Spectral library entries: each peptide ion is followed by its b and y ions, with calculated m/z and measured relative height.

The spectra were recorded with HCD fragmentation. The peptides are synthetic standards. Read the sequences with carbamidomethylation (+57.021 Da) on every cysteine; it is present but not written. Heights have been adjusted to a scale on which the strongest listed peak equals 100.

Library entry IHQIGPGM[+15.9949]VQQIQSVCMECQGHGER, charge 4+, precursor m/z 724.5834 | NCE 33
[379.209]=100 b3
[850.424]=100 b8
[251.150]=97 b2
[361.183]=70 y3
[703.389]=69 b7
[555.263]=66 y5
[175.119]=66 y1
[425.716]=62 b8++
[492.293]=58 b4
[549.314]=53 b5
[949.492]=45 b9
[352.198]=40 b7++
[683.322]=35 y6
[498.242]=33 y4
[603.308]=20 b11++
[539.279]=18 b10++
[1205.609]=17 b11
[1077.551]=16 b10

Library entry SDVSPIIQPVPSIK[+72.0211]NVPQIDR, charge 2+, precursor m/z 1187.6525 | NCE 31
[1534.859]=100 y13
[628.341]=80 y5
[1338.738]=67 y11
[599.304]=37 b6
[712.388]=30 b7
[840.446]=23 b8
[1662.917]=22 y14
[389.167]=21 b4
[669.872]=18 y11++
[841.453]=18 y7
[175.119]=17 y1
[993.573]=14 y17++
[486.219]=12 b5
[767.933]=10 y13++
[1041.569]=9 y8
[1776.001]=8 y15
[302.135]=7 b3
[290.146]=7 y2
[1986.138]=5 y17
[727.410]=4 y6
[1036.567]=3 b10
[531.289]=2 y4
[1889.085]=2 y16
[1241.685]=2 y10
[1437.806]=2 y12
[403.230]=1 y3
[1154.653]=1 y9
[1647.895]=1 b15
[203.066]=1 b2
[937.499]=1 b9
[831.962]=1 y14++
[888.504]=1 y15++

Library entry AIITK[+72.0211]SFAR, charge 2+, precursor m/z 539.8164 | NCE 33
[781.420]=100 y6
[894.504]=89 y7
[680.373]=35 y5
[185.128]=33 b2
[480.257]=32 y4
[175.119]=11 y1
[391.214]=9 y6++
[393.224]=6 y3
[447.756]=4 y7++
[246.156]=4 y2
[298.213]=3 b3
[340.690]=3 y5++
[399.260]=1 b4
[1007.588]=1 y8
[599.376]=1 b5

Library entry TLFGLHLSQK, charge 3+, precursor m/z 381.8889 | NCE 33
[362.203]=100 y3
[362.207]=100 b3
[306.677]=80 y5++
[147.113]=75 y1
[475.287]=72 y4
[612.346]=65 y5
[782.452]=38 y7
[782.456]=38 b7
[391.730]=36 y7++
[391.732]=36 b7++
[465.264]=28 y8++
[215.139]=24 b2
[275.171]=16 y2
[725.430]=15 y6
[363.219]=10 y6++

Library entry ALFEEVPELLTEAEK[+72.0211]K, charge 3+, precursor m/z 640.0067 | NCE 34
[777.399]=100 y6
[547.309]=58 y4
[347.229]=50 y2
[676.351]=39 y5
[689.350]=36 b6
[890.483]=29 y7
[1229.662]=25 y10
[590.282]=22 b5
[185.128]=21 b2
[476.271]=18 y3
[1003.567]=15 y8
[615.335]=12 y10++
[915.446]=10 b8
[1028.530]=10 b9
[332.197]=9 b3
[147.113]=9 y1
[1132.610]=7 y9
[461.239]=4 b4
[786.403]=3 b7

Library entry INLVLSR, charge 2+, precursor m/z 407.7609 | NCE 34
[701.430]=100 y6
[587.388]=100 y5
[375.235]=82 y3
[228.134]=73 b2
[474.303]=71 y4
[175.119]=38 y1
[262.151]=19 y2
[341.218]=8 b3
[440.287]=2 b4

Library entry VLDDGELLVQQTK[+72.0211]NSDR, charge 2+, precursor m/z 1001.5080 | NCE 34
[1048.502]=100 y8
[1260.654]=80 y10
[1147.570]=78 y9
[175.119]=78 y1
[920.443]=45 y7
[792.385]=45 y6
[1373.738]=40 y11
[491.221]=31 y4
[213.160]=28 b2
[377.178]=18 y3
[1789.856]=17 y15
[629.278]=16 b6
[691.337]=15 y5
[1559.802]=12 y13

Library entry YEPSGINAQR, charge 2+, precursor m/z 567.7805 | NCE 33
[842.448]=100 y8
[421.728]=62 y8++
[745.395]=58 y7
[658.363]=34 y6
[488.258]=21 y4
[293.113]=14 b2
[175.119]=8 y1
[601.342]=5 y5
[374.215]=5 y3
[303.178]=2 y2
[971.490]=1 y9
[373.201]=1 y7++